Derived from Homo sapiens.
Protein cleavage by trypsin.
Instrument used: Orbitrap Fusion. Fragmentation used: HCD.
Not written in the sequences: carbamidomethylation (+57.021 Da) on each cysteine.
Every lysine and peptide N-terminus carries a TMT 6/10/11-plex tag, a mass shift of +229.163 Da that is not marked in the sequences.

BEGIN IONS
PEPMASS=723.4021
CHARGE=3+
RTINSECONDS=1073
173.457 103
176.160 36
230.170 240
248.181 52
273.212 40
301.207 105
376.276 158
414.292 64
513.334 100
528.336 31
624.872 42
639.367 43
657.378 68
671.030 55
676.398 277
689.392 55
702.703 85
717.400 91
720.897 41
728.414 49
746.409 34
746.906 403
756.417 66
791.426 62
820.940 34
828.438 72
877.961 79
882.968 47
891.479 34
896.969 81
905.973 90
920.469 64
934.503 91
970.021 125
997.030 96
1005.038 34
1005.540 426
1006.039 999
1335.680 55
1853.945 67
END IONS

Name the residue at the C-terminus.
Lysine (K).

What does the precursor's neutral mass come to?
2167.184 Da, found by subtracting 1.00728 from the m/z and multiplying the difference by 3.

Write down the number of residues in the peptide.
A total of 12 residues.

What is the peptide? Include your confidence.
AINEAYKEDYHK
Assignment confidence: 0.99

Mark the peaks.
376.28 y1 +K
513.33 y2 +H
676.40 y3 +Y
791.43 y4 +D
920.47 y5 +E
639.37 y6^2+ +K
720.90 y7^2+ +Y
756.42 y8^2+ +A
820.94 y9^2+ +E
877.96 y10^2+ +N
934.50 y11^2+ +I
301.21 b1 +A
414.29 b2 +I
528.34 b3 +N
657.38 b4 +E
728.41 b5 +A
891.48 b6 +Y
624.87 b7^2+ +K
689.39 b8^2+ +E
746.91 b9^2+ +D
828.44 b10^2+ +Y
896.97 b11^2+ +H
273.21 a1
717.40 precursor-H2O^3+
230.17 whole tag

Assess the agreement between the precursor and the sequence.
By calculation the m/z is 723.4033, which means an error of -1.7 ppm.

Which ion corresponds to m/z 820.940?
The signal at m/z 820.940 corresponds to y9^2+, namely the last 9 residues (EAYKEDYHK), charge 2+.

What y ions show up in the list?
y1, y2, y3, y4, y5, y6, y7, y8, y9, y10 and y11.

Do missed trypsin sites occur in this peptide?
After K7; 1 in total.